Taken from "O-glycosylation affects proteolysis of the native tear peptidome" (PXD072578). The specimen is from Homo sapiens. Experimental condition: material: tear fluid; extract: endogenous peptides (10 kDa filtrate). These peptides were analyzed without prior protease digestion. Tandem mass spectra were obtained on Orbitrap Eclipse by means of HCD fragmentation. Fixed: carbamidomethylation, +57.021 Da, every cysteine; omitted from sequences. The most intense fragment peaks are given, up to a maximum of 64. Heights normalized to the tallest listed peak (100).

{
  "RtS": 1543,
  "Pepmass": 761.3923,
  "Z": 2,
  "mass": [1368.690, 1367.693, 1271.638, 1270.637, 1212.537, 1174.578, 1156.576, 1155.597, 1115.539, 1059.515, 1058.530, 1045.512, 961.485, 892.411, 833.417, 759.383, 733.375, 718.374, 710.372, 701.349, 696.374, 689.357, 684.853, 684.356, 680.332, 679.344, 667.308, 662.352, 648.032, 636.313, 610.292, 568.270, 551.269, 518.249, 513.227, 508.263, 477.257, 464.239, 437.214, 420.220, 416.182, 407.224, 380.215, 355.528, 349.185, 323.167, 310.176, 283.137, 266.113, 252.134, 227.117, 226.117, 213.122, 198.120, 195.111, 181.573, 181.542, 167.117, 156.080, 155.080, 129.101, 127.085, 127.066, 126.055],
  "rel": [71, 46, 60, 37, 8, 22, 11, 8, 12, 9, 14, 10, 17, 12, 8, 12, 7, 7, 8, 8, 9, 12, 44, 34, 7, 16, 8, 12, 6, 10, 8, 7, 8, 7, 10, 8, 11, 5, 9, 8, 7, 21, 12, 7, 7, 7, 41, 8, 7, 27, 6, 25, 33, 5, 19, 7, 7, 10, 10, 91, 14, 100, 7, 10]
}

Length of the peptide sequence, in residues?
16 amino acid residues.

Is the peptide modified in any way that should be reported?
No modifications to list.

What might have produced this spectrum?
1) GPPPQGGNKPQGPPPP [very high, 99%]

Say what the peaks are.
213.122 -> y2, 310.176 -> y3, 407.224 -> y4, 464.239 -> y5, 689.357 -> y7, 1270.637 -> y13, 1367.693 -> y14, 684.356 -> y14++, 155.080 -> b2, 252.134 -> b3, 349.185 -> b4, 833.417 -> b9, 1058.530 -> b11, 1115.539 -> b12, 195.111 -> y2-H2O, 1156.576 -> y12-NH3, 127.085 -> a2, 198.120 -> internal PQ-CO, 226.117 -> internal PQ, 283.137 -> internal PQG, 323.167 -> internal PPQ, 420.220 -> internal PPPQ, 684.853 -> y14++ isotope, 1368.690 -> y14 isotope